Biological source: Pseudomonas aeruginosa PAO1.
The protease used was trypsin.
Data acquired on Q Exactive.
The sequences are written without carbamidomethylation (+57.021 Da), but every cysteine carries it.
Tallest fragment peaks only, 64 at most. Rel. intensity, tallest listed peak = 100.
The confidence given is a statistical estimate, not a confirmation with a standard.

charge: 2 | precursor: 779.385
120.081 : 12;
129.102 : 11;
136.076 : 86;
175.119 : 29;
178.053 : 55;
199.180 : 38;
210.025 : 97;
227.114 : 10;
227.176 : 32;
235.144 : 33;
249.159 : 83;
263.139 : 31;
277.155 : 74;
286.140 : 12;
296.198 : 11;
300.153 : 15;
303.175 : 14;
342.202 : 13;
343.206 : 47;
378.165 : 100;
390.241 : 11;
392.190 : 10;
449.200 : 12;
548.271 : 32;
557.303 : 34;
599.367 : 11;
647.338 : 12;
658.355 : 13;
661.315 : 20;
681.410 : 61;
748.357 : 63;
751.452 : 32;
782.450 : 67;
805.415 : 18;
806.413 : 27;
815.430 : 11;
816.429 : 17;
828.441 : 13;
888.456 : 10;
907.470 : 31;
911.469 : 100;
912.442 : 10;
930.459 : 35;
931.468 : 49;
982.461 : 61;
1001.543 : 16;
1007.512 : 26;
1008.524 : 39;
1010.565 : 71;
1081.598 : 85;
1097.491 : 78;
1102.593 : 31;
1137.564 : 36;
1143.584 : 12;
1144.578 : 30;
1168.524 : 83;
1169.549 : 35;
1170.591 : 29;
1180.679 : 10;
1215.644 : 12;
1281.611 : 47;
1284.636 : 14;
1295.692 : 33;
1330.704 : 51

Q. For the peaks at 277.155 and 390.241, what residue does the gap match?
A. They sit 113.086 apart, and that matches leucine or isoleucine (L/I) (residue mass 113.084).

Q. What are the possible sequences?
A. YLLADAYSATGEQR - probable, 90%

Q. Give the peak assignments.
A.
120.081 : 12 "unassigned";
129.102 : 11 "unassigned";
136.076 : 86 "immonium Y";
175.119 : 29 "y1";
178.053 : 55 "unassigned";
199.180 : 38 "unassigned";
210.025 : 97 "unassigned";
227.114 : 10 "unassigned";
227.176 : 32 "unassigned";
235.144 : 33 "unassigned";
249.159 : 83 "a2";
263.139 : 31 "unassigned";
277.155 : 74 "b2";
286.140 : 12 "unassigned";
296.198 : 11 "unassigned";
300.153 : 15 "int LAD";
303.175 : 14 "y2";
342.202 : 13 "unassigned";
343.206 : 47 "unassigned";
378.165 : 100 "unassigned";
390.241 : 11 "b3";
392.190 : 10 "unassigned";
449.200 : 12 "unassigned";
548.271 : 32 "unassigned";
557.303 : 34 "unassigned";
599.367 : 11 "unassigned";
647.338 : 12 "b6";
658.355 : 13 "unassigned";
661.315 : 20 "y6";
681.410 : 61 "unassigned";
748.357 : 63 "y7";
751.452 : 32 "unassigned";
782.450 : 67 "unassigned";
805.415 : 18 "unassigned";
806.413 : 27 "unassigned";
815.430 : 11 "unassigned";
816.429 : 17 "unassigned";
828.441 : 13 "unassigned";
888.456 : 10 "unassigned";
907.470 : 31 "unassigned";
911.469 : 100 "unassigned";
912.442 : 10 "unassigned";
930.459 : 35 "unassigned";
931.468 : 49 "unassigned";
982.461 : 61 "y9";
1001.543 : 16 "unassigned";
1007.512 : 26 "unassigned";
1008.524 : 39 "unassigned";
1010.565 : 71 "unassigned";
1081.598 : 85 "unassigned";
1097.491 : 78 "y10";
1102.593 : 31 "unassigned";
1137.564 : 36 "unassigned";
1143.584 : 12 "unassigned";
1144.578 : 30 "unassigned";
1168.524 : 83 "y11";
1169.549 : 35 "unassigned";
1170.591 : 29 "unassigned";
1180.679 : 10 "unassigned";
1215.644 : 12 "unassigned";
1281.611 : 47 "y12";
1284.636 : 14 "unassigned";
1295.692 : 33 "unassigned";
1330.704 : 51 "unassigned"
Probable co-eluting peptide: VYDVAVETPLQPAR (2+), giving 263.139 -> b2 | 378.165 -> b3 | 548.271 -> b5 | 782.450 -> y7 | 1010.565 -> y9 | 1081.598 -> y10 | 1295.692 -> y12